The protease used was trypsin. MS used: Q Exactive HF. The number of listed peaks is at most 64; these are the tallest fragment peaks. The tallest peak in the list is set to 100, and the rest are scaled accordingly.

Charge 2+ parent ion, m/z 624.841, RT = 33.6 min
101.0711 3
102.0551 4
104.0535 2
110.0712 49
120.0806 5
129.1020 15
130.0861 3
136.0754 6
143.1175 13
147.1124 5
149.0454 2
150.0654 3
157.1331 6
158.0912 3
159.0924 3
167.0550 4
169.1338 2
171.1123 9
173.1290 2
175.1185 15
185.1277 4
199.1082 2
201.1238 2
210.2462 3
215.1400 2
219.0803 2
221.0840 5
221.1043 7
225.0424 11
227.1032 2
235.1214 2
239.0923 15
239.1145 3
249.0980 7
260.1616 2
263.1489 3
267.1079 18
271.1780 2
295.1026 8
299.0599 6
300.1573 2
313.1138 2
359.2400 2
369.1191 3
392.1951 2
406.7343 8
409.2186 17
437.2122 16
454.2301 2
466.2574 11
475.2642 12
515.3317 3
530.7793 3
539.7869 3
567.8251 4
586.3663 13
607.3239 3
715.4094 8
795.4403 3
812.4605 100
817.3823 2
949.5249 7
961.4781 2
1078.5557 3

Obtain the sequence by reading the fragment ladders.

Precursor m/z 624.841 at 2+ works out to 1247.667 Da neutral mass.

Series: y; read from: C-terminus; start: water plus a proton (19.018):
y1 175.1185: +156.1007 = R
y3 359.2400: +184.1215 = a mass that would fit A + L/I
y 515.3317: +156.0917 = a mass that would fit R, or G + V
y 586.3663: +71.0346 = A
y 715.4094: +129.0431 = E
y 812.4605: +97.0511 = P
y 949.5249: +137.0644 = H
y 1078.5557: +129.0308 = E
Step from the final y ion to the whole peptide (MH+): 170.12 = a mass that would fit A + V, or G + L/I

b series, reading in from the N-terminus, initial value a proton (1.007):
b2 171.1123: +170.1050 = a mass that would fit A + V, or G + L/I
b3 300.1573: +129.0450 = E
b4 437.2122: +137.0549 = H
b 961.4781: +524.2659 = a gap of unknown composition
From the last b ion up to MH+ less water: 269.19 = a mass that would fit L/I + R

From b 961.4781, y 359.2400 and the neutral mass: 71.04 = A
From b 961.4781, y 175.1185 and the neutral mass: 113.09 = L/I

Reading, N- to C-terminus: (170.1050 Da)EHPEA(156.0917 Da)ALR (unresolved stretches are given as masses). L stands for leucine or isoleucine, which have the same mass.

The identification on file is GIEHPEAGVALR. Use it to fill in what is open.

170.1050: GI, 170.106 by calculation
156.0917: GV, 156.090 by calculation
The peptide's calculated mass is 1247.662 Da.

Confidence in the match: near certain, 99%
Fragment assignments:
  102.0551 Imm-E
  110.0712 Imm-H
  143.1175 a2
  157.1331 internal AL-CO
  158.0912 y1-NH3
  171.1123 b2
  175.1185 y1
  185.1277 internal AL
  199.1082 internal PE-CO
  227.1032 internal PE
  239.1145 internal EH-CO
  249.0980 internal EH-H2O
  267.1079 internal EH
  271.1780 y2-NH3
  300.1573 b3
  359.2400 y3
  406.7343 y8(2+)
  409.2186 a4
  437.2122 b4
  454.2301 internal PEAGV
  466.2574 y9-H2O(2+)
  475.2642 y9(2+)
  515.3317 y5
  530.7793 y10-H2O(2+)
  539.7869 y10(2+)
  586.3663 y6
  715.4094 y7
  795.4403 y8-NH3
  812.4605 y8
  949.5249 y9
  961.4781 b10
  1078.5557 y10